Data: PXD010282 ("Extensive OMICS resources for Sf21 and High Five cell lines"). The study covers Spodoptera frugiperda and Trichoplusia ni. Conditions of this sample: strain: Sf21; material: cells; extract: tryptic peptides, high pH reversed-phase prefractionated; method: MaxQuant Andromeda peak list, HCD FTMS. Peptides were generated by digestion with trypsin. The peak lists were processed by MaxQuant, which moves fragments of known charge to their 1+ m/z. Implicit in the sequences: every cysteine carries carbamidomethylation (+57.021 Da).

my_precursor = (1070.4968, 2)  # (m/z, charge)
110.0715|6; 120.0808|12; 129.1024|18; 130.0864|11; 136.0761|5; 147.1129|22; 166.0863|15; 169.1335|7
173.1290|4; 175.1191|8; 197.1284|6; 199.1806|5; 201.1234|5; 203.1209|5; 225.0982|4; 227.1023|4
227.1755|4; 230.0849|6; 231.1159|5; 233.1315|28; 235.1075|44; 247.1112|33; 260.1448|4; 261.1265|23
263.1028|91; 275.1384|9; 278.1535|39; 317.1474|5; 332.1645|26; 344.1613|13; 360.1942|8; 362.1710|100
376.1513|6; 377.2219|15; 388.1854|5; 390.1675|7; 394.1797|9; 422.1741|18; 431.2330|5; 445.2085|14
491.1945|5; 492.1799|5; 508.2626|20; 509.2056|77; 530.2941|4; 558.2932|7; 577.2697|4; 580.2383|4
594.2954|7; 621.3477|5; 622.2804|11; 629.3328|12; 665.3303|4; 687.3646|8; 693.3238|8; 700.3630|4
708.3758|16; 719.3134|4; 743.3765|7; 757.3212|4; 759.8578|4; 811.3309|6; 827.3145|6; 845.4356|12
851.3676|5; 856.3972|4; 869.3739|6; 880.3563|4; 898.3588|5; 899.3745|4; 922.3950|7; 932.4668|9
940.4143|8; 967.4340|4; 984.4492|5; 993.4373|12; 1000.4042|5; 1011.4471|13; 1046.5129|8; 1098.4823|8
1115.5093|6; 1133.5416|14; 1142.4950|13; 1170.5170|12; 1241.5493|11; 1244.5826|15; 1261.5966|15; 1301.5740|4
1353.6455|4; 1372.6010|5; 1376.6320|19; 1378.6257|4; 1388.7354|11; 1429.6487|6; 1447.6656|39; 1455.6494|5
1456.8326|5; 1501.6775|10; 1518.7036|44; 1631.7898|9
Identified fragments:
* 147.11 = y1+
* 278.15 = y2+
* 377.22 = y3+
* 508.26 = y4+
* 621.35 = y5+
* 708.38 = y6+
* 845.44 = y7+
* 932.47 = y8+
* 1046.51 = y9+
* 1133.54 = y10+
* 1261.60 = y11+
* 1376.63 = y12+
* 1447.67 = y13+
* 1518.70 = y14+
* 759.86 = y14++
* 1631.79 = y15+
* 263.10 = b2+
* 362.17 = b3+
* 509.21 = b4+
* 693.32 = b6+
* 129.10 = y1-H2O+
* 130.09 = y1-NH3+
* 260.14 = y2-H2O+
* 261.13 = y2-NH3+
* 360.19 = y3-NH3+
* 1244.58 = y11-NH3+
* 1429.65 = y13-H2O+
* 344.16 = b3-H2O+
* 445.21 = b4-CH4SO+
* 491.19 = b4-H2O+
* 558.29 = b5-CH4SO+
* 629.33 = b6-CH4SO+
* 700.36 = b7-CH4SO+
* 1455.65 = b14-CH4SO+
* 235.11 = a2+
* 665.33 = a6+
* 173.13 = internal SI-CO
* 201.12 = internal SI
* 203.12 = internal MV-CO
* 225.10 = internal SH
* 231.12 = internal MV
* 247.11 = internal VM(+15.99)
* 332.16 = internal M(+15.99)IA
* 394.18 = internal FVM(+15.99)
* 431.23 = internal VM(+15.99)IA
* 110.07 = imm. H
* 120.08 = imm. F
Interpretation: DFVM(+15.99)IAADQSNSHSIMVMK
P(correct): 99%
Monoisotopic mass: 2138.9799 Da | Mass error: -0.4 ppm | Intensity explained: 70% | Bond coverage: 17 of 18 | Observed mass: 2138.979 Da | Order not fixed by the main ion series: D1-F2